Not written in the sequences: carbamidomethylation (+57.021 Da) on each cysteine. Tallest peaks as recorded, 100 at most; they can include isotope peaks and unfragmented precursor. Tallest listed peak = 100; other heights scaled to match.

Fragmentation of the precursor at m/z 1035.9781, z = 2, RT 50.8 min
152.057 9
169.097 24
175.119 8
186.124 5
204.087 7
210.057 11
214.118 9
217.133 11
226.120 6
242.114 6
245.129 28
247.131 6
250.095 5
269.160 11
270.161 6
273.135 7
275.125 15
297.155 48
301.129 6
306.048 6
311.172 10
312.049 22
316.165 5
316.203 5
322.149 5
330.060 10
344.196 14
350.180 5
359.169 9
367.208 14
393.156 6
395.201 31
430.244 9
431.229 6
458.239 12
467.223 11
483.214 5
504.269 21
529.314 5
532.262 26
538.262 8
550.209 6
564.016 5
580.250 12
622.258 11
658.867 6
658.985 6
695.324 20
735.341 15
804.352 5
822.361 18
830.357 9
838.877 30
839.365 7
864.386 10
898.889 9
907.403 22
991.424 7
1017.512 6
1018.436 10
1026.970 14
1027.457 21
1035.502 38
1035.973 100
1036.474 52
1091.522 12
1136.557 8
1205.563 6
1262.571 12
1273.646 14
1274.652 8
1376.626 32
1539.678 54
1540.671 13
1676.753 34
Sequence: unassigned
Precursor neutral mass: 2069.942 Da

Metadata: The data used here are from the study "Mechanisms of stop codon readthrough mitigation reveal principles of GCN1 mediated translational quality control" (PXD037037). Organisms in this study: Caenorhabditis elegans and Homo sapiens. Proteins were subjected to digestion with trypsin. Mass spectrometer Q Exactive HF, fragmentation HCD.